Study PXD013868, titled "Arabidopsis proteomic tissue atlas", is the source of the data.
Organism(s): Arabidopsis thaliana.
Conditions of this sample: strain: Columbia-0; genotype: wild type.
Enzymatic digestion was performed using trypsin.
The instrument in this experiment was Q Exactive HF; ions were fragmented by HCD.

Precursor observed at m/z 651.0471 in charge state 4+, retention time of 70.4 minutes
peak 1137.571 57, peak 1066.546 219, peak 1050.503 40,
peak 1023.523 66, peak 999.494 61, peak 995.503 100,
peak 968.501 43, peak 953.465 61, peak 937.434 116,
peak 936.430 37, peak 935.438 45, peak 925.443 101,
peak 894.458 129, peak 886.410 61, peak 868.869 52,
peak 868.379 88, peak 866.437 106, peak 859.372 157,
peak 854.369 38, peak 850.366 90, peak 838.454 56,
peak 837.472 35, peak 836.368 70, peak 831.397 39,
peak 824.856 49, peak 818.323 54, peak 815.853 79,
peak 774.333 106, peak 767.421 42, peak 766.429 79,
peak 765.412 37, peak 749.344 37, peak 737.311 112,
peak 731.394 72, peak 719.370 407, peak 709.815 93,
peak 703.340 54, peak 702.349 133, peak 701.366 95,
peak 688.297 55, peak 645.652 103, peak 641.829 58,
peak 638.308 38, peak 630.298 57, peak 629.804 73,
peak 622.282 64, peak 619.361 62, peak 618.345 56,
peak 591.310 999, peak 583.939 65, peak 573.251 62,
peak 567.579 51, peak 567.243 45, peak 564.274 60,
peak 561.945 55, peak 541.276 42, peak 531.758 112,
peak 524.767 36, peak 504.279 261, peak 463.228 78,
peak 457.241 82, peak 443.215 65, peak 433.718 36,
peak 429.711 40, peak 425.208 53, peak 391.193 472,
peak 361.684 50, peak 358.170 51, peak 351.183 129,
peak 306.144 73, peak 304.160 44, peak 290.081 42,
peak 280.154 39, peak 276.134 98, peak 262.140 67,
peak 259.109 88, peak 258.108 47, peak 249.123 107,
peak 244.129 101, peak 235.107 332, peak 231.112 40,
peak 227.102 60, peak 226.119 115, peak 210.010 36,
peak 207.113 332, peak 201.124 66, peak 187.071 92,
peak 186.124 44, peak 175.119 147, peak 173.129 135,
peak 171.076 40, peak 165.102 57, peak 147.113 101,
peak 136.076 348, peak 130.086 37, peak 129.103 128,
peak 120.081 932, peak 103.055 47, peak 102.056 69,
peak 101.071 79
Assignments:
y1 +R 175.119
y2 +E 304.160
y3 +S 391.193
y4 +I 504.279
y5 +S 591.310
y6 +Q 719.370
y7 +F 866.437
y7++ 433.718
y8 +S 953.465
b2 +DK 244.129
b3 +N 358.170
b4 +V 457.241
b6 +YE 749.344
b8 +IH 999.494
b9++ +Q 564.274
b10++ +M 629.804
b11++ +C[+57.0215] 709.815
b12++ +E 774.333
b13++ +T 824.856
b14++ +S 868.379
y6-H2O 701.366
y6-NH3 702.349
y6-H2O++ 351.183
y7-NH3++ 425.208
y8-NH3 936.430
b2-H2O 226.119
b2-NH3 227.102
b3-NH3++ 171.076
b13-H2O++ 815.853
b14-H2O++ 859.372
int(SI-CO) 173.129
int(SI) 201.124
int(SF-CO) 207.113
int(SF) 235.107
int(FQ) 276.134
int(C[+57.0215]E) 290.081
Q immonium 101.071
E immonium 102.056
F immonium 120.081
Y immonium 136.076
Suggested sequence: DKNVYEIHQMC[+57.0215]ETSFQSISER
Estimated confidence: 0.98
Calculated monoisotopic mass: 2600.1635 Da | Precursor error: -1.6 ppm | Bond coverage: 17 of 20 | Residues whose order the peaks leave open: D1-K2, Y5-E6, I7-H8